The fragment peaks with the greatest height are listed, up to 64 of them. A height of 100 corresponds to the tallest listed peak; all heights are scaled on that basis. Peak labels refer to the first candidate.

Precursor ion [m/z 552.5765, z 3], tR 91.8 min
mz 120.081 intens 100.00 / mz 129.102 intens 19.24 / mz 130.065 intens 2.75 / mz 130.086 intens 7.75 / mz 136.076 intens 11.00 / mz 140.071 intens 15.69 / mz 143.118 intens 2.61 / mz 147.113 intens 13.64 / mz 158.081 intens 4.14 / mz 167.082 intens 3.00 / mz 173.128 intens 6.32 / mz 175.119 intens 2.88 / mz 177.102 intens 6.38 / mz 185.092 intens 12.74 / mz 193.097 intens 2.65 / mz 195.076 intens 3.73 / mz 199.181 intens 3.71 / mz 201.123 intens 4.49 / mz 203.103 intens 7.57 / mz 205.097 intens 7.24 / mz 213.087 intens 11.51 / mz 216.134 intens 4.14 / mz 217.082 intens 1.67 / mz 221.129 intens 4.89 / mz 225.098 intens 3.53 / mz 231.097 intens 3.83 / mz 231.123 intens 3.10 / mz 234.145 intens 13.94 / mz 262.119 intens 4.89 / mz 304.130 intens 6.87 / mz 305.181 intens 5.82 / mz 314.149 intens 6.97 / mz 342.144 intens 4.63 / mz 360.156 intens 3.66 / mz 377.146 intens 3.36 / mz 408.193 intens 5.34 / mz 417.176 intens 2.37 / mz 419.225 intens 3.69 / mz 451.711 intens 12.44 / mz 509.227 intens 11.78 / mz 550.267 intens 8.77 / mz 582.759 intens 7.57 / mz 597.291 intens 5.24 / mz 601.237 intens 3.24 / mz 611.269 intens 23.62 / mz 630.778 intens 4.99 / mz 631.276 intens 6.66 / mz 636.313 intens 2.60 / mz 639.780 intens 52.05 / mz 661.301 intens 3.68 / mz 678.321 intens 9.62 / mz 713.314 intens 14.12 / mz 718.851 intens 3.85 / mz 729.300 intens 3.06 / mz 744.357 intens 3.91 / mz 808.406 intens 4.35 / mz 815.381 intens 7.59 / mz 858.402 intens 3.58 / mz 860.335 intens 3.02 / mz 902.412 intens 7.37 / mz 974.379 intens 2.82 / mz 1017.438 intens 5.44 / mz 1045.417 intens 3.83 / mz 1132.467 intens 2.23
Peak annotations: y(1) +K 147.113 | y(2) +S 234.145 | y(3) +A 305.181 | y(4) +N 419.225 | y(5) +M 550.267 | y(6) +Q 678.321 | y(7) +H 815.381 | y(7) 2+ 408.193 | y(8) +S 902.412 | y(8) 2+ 451.711 | y(9) +D 1017.438 | y(9) 2+ 509.227 | y(10) 2+ +F 582.759 | y(11) 2+ +G 611.269 | y(12) 2+ +G 639.780 | y(13) 2+ +F 713.314 | b(2) +ET 231.097 | y(1)-H2O 129.102 | y(1)-NH3 130.086 | y(2)-H2O 216.134 | y(6)-NH3 661.301 | y(12)-H2O 2+ 630.778 | b(2)-H2O 213.087 | b(3)-H2O 360.156 | b(4)-H2O 417.176 | a(2) 203.103 | int(FG-CO) 177.102 | int(FG) 205.097 | int(SH) 225.098 | int(FGG) 262.119 | int(GGFD) 377.146 | immonium F 120.081 | y(12)-H2O 2+ isotope 631.276
Leading candidate: ETFGGFDSHQMNASK, confident
Modifications: none; Theoretical neutral mass: 1654.7046 Da; Intensity explained: 73%; Protein's organism: Homo sapiens; Residues whose order the peaks leave open: E1-T2

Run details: Species of origin: Homo sapiens. Note that fragmentation was by HCD.